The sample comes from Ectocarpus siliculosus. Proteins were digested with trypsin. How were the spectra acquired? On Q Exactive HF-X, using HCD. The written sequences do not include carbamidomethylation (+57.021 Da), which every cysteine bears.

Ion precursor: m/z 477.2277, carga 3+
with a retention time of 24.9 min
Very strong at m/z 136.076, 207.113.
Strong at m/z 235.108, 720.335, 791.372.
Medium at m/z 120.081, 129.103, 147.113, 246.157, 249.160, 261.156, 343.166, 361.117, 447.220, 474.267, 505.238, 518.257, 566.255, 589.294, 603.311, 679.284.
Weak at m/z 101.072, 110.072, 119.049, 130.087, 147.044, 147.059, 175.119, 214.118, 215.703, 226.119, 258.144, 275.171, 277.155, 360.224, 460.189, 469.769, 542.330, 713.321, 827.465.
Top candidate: AVHEEFQAAGDQK [strong]
Elemental formula: C61H92N18O22 | Calculated mass: 1428.6634 Da | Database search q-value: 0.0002 | Source protein: Glucokinase (Esi_0000_0270, D8LB65) | Neutral mass: 1428.661 Da | Residues the ladder does not order: A1-E5, G10-D11
Peak identities: imm Q (101.072), imm H (110.072), imm F (120.081), y1-H2O (129.103), y1-NH3 (130.087), y1 (147.113), y2-NH3 (258.144), y2 (275.171), y4 (447.220), y5 (518.257), b5 (566.255), y6 (589.294), b6 (713.321)